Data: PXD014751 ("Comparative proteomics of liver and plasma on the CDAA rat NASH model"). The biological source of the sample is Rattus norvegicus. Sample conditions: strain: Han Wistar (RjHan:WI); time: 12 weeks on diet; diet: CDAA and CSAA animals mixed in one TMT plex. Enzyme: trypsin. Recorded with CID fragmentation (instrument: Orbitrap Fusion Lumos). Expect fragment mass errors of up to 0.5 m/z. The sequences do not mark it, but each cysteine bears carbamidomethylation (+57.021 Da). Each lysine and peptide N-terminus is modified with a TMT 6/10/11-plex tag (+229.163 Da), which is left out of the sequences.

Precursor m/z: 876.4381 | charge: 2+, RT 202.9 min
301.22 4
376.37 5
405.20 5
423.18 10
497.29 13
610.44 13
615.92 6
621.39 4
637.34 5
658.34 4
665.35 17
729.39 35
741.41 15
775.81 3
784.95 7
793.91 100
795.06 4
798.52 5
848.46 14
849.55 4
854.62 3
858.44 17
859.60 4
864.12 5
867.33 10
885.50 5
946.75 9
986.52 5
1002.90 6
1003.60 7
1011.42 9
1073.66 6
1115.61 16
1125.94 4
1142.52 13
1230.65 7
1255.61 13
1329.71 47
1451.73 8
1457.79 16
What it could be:
- APVIMGSTEDVQEF: secure, 99%
PTMs: only the fixed ones | Molecular formula: C74[13C]4H123N16[15N]O26S | Calculated mass: 1750.8650 Da | Precursor mass error: -1.9 ppm | Bond coverage: 11 of 13 | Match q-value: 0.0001 | Source protein: Fructose-1,6-bisphosphatase 1 (Fbp1, P19112) | Location: 315-328 | Termini: one end was not made by the enzyme | Residues whose order the peaks leave open: P2-V3, E13-F14
Peaks accounted for:
301.22 4 b1
376.37 5 unknown
405.20 5 y3-H2O
423.18 10 y3
497.29 13 b3
610.44 13 b4
615.92 6 unknown
621.39 4 unknown
637.34 5 y5
658.34 4 unknown
665.35 17 unknown
729.39 35 unknown
741.41 15 b5
775.81 3 unknown
784.95 7 unknown
793.91 100 unknown
795.06 4 unknown
798.52 5 b6
848.46 14 unknown
849.55 4 unknown
854.62 3 unknown
858.44 17 unknown
859.60 4 unknown
864.12 5 unknown
867.33 10 unknown
885.50 5 b7
946.75 9 unknown
986.52 5 b8
1002.90 6 unknown
1003.60 7 unknown
1011.42 9 y9
1073.66 6 unknown
1115.61 16 b9
1125.94 4 unknown
1142.52 13 y10
1230.65 7 b10
1255.61 13 y11
1329.71 47 b11
1451.73 8 y13
1457.79 16 b12